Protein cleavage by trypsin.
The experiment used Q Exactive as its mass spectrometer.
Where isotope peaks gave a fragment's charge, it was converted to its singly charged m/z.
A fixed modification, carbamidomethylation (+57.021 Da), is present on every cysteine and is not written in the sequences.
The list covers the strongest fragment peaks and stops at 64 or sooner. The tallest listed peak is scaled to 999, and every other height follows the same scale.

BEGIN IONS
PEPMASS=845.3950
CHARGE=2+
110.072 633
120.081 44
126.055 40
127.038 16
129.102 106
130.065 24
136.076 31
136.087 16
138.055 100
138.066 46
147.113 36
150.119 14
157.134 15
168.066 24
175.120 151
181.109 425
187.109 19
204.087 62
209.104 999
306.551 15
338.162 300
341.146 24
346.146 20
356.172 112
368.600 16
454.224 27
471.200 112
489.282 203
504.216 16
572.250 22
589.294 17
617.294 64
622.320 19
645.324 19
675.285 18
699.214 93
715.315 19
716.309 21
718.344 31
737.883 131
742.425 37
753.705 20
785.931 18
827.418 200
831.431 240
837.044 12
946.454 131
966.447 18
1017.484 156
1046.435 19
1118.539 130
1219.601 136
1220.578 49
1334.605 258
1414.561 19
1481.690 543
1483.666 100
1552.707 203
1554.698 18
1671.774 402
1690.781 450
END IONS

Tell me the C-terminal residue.
R = arginine.

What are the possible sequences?
HAFDTTADINDVNTR [firm, 99%]

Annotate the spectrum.
110.072 -> Imm-H; 120.081 -> Imm-F; 175.120 -> y1; 181.109 -> a2; 209.104 -> b2; 338.162 -> b3-H2O; 356.172 -> b3; 471.200 -> b4; 489.282 -> y4; 572.250 -> b5; 718.344 -> y6; 831.431 -> y7; 946.454 -> y8; 1017.484 -> y9; 1118.539 -> y10; 1219.601 -> y11; 1334.605 -> y12; 1481.690 -> y13; 1552.707 -> y14

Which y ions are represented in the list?
y1, y4, y6, y7, y8, y9, y10, y11, y12, y13 and y14.

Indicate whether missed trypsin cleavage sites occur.
None.

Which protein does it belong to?
Enriched in surface-labeled proteome protein 13 (Tb07.5F10.200, Q57UQ6), residues 83 to 97.